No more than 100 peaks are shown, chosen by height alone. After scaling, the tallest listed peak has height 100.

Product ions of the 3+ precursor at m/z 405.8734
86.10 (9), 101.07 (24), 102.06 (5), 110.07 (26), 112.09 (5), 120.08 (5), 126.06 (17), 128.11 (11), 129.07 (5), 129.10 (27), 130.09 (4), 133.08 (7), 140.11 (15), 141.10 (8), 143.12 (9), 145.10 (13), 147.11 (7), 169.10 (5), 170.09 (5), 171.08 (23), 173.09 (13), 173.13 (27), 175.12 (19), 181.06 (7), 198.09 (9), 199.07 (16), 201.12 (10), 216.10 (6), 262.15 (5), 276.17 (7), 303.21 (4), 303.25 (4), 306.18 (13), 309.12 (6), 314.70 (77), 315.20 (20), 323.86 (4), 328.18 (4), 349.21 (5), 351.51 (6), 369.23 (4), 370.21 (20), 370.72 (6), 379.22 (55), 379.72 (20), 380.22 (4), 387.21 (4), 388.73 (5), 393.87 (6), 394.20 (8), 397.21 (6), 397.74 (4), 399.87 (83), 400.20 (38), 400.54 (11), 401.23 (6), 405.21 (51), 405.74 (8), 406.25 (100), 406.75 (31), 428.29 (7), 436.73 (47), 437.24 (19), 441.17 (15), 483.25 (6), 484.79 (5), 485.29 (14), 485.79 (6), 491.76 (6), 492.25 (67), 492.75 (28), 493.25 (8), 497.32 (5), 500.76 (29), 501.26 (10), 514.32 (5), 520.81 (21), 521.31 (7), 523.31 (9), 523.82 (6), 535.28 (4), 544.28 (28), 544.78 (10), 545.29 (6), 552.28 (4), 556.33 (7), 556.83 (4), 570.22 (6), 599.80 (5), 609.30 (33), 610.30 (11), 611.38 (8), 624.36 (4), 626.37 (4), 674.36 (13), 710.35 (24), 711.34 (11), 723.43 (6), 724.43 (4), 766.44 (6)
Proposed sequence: QSQDEPLRSR [99%]
Chemical formula: C48H82N18O19 | Theoretical neutral mass: 1214.6004 Da | Precursor error: -1.6 ppm | Intensity explained: 48% | Bond coverage: 7 of 9 | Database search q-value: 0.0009 | Protein match: TAR DNA-binding protein 43 (TARDBP, Q13148) | Protein's organism: Homo sapiens | Precursor neutral mass: 1214.598 Da | Residues the ladder does not order: P6-R8
Peak labels: y1 = 175.12, y2 = 262.15, y5^2 = 314.70, y6^2 = 379.22, y7^2 = 436.73, y8^2 = 500.76, y9^2 = 544.28, b2 = 216.10, y5-NH3^2 = 306.18, y6-H2O^2 = 370.21, y8-H2O^2 = 491.76, y8-NH3^2 = 492.25, b2-H2O = 198.09, b2-NH3 = 199.07, b4-H2O = 441.17, b5-H2O = 570.22, a1 = 101.07, precursor-H2O^3 = 399.87, imm. L/I = 86.10, imm. E = 102.06, imm. R-NH3 = 112.09, y5^2 M+1 = 315.20, y6-H2O^2 M+1 = 370.72, y6^2 M+1 = 379.72, y6^2 M+2 = 380.22, precursor-H2O^3 M+1 = 400.20, precursor-H2O^3 M+2 = 400.54, y7^2 M+1 = 437.24, y8-NH3^2 M+1 = 492.75, y8-NH3^2 M+2 = 493.25, y8^2 M+1 = 501.26, y9^2 M+1 = 544.78

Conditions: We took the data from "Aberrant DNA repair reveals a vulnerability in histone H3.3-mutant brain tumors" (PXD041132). Biological source: Homo sapiens. The sample: strain: U2OS; material: cells (histone gel bands from total extract). The protease used was trypsin. MS/MS on Q Exactive HF, fragmentation by HCD.